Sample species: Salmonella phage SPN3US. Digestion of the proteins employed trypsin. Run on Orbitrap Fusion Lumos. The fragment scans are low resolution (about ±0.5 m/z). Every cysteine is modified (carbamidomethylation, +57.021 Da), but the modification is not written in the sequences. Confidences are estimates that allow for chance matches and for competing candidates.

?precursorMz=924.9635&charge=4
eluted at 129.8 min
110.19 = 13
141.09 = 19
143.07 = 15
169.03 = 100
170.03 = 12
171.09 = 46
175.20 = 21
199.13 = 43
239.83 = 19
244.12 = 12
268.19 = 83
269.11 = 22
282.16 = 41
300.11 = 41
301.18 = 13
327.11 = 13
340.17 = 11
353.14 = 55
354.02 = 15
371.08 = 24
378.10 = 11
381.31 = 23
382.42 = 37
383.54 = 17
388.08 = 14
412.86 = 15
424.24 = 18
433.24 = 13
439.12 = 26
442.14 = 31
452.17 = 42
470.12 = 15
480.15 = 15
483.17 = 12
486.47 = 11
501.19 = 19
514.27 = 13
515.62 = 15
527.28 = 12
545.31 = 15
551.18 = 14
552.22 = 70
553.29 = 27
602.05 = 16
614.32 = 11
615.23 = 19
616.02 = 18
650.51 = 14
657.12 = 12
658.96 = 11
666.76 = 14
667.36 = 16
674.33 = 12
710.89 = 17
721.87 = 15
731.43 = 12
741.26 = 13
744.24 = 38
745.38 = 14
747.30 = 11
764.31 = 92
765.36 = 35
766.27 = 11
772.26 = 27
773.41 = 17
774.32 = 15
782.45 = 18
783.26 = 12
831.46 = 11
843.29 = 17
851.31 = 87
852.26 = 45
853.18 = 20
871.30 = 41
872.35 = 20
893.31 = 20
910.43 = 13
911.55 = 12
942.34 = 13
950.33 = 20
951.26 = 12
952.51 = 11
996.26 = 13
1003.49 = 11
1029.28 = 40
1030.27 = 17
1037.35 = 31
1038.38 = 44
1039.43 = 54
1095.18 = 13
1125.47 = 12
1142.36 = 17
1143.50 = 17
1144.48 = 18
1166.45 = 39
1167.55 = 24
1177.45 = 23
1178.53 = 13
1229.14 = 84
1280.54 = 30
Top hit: VVTAPTN[Deamidated]GACGIVPAVLAYYDHFIESVSPDIYTR 90%
PTMs: deamidation on N7 | Formula: C168H254N40O52S | Monoisotopic mass: 3695.8182 Da | Precursor mass error: +1.8 ppm | Cleavages seen: 16 of 33 | Order not fixed by the main ion series: A4-G8, A9-G11, V13-A15, A18-D21, H22-I24, P29-D30, Y32-R34
Ions assigned:
a2 171.09
b2 199.13
b3 300.11
b4-H2O 353.14
b4-H2O 13C 354.02
y3 439.12
b6-H2O 551.18
y4 552.22
y4 13C 553.29
b8 741.26
y6-NH3 747.30
y6 764.31
y6 13C 765.36
y13++ 782.45
y7 851.31
y7 13C 852.26
y8 950.33
y8 13C 951.26
b11 1029.28
b11 13C 1030.27
y9 1037.35
y17++ 1038.38
y18++ 1095.18
b12-NH3 1125.47
b12 1142.36
y19++ 1144.48
y10 1166.45
y10 13C 1167.55